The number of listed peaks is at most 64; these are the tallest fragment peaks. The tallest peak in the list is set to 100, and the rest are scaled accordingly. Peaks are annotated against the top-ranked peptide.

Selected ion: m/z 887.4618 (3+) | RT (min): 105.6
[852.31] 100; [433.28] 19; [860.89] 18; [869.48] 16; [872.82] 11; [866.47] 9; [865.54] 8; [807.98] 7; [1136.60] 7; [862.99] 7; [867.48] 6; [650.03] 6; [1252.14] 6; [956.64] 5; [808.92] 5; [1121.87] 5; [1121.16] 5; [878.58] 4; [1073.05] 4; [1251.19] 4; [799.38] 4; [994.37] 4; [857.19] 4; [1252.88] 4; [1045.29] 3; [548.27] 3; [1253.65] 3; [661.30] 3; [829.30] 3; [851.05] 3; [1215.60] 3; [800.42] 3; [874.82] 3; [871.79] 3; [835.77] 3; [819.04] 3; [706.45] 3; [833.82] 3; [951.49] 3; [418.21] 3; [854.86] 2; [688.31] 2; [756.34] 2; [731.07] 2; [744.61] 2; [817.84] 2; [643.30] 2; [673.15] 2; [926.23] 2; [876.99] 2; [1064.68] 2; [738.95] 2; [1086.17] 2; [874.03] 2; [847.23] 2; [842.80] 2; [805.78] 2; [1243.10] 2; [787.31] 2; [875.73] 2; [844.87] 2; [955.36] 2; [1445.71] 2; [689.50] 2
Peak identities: none
First choice: not identified
Observed mass: 2659.364 Da

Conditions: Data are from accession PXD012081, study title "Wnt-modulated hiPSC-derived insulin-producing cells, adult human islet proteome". The analysed material came from Homo sapiens. Conditions of this sample: run type: fraction series; material: hiPSC-derived pancreatic endocrine cells and adult pancreatic islets (mixed in TMT pool); extract: basic pH reversed-phase peptide fraction. The peptides come from proteins digested with trypsin. Instrument: Orbitrap Fusion; fragmentation: CID. Fragments were measured at unit resolution, so match them within 0.5 m/z.